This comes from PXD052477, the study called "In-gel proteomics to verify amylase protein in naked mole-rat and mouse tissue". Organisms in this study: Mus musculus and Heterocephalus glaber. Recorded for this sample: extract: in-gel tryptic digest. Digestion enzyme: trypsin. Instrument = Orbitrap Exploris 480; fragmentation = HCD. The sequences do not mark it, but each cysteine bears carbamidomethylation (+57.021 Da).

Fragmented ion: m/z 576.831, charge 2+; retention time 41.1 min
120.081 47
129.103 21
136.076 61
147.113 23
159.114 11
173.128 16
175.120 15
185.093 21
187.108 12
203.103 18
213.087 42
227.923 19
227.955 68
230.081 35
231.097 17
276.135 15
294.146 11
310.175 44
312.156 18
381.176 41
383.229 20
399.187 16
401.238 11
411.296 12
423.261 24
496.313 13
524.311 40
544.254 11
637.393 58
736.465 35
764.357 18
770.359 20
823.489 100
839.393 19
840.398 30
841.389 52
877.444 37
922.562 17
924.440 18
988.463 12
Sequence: ETVSVITLYK (99%)
PTMs: none; Elemental formula: C53H89N11O17; Explained intensity: 51%; Cleavages seen: 8 of 9; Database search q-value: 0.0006; Source protein: Tumor susceptibility 101 protein (TSG101, G5AKA1); Species: Heterocephalus glaber; Residues whose order the peaks leave open: E1-T2
Annotated peaks: y1-H2O 129.103; immonium Y 136.076; y1 147.113; internal VS-CO 159.114; internal VS 187.108; a2 203.103; b2-H2O 213.087; b2 231.097; y2 310.175; b3-H2O 312.156; b4-H2O 399.187; internal SVIT 401.238; y3 423.261; y4 524.311; y5 637.393; y6 736.465; y7 823.489; y8 922.562